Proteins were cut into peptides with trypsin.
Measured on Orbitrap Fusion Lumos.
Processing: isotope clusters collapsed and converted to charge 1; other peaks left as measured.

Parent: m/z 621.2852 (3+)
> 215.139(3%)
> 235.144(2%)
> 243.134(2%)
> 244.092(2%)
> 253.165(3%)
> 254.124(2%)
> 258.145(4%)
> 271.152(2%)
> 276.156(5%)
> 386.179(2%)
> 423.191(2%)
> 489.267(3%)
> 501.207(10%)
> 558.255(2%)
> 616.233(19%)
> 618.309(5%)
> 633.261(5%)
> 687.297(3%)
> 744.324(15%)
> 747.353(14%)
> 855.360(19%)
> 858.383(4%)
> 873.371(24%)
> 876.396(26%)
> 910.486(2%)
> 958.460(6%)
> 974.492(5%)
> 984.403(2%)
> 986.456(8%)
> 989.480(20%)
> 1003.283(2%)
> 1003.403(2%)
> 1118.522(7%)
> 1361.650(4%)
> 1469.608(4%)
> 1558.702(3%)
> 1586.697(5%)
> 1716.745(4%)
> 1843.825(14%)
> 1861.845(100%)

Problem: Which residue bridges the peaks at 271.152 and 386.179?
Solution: The observed gap, 115.027, agrees with the residue mass of aspartate (D), 115.027.

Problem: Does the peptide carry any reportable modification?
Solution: No modification to report.

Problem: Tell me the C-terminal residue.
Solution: Lysine, i.e. K.

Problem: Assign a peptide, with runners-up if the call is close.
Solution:
- NRDDDKELEEENVEK, probability 99%

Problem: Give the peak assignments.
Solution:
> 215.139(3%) internal-EL-CO
> 235.144(2%) unknown
> 243.134(2%) internal-EL
> 244.092(2%) internal-EN
> 253.165(3%) unknown
> 254.124(2%) b2-NH3
> 258.145(4%) y2-H2O
> 271.152(2%) b2
> 276.156(5%) y2
> 386.179(2%) b3
> 423.191(2%) unknown
> 489.267(3%) y4
> 501.207(10%) b4
> 558.255(2%) b9 2+
> 616.233(19%) b5
> 618.309(5%) y5
> 633.261(5%) unknown
> 687.297(3%) b11 2+
> 744.324(15%) b6
> 747.353(14%) y6
> 855.360(19%) b7-H2O
> 858.383(4%) unknown
> 873.371(24%) b7
> 876.396(26%) y7
> 910.486(2%) unknown
> 958.460(6%) a8
> 974.492(5%) unknown
> 984.403(2%) unknown
> 986.456(8%) b8
> 989.480(20%) y8
> 1003.283(2%) unknown
> 1003.403(2%) unknown
> 1118.522(7%) y9
> 1361.650(4%) y11
> 1469.608(4%) b12-H2O
> 1558.702(3%) a13
> 1586.697(5%) b13
> 1716.745(4%) unknown
> 1843.825(14%) unknown
> 1861.845(100%) p

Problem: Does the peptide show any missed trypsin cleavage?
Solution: The chain stayed uncut after R2 and K6, which makes 2.

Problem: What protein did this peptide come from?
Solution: Bud site selection protein 14 (BUD14, P27637), residues 119 to 133.

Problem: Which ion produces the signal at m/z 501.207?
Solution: m/z 501.207 is b4: the first 4 residues (NRDD), charge 1+.

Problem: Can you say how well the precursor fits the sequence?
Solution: The error is 0.0 ppm, given a calculated m/z of 621.2852.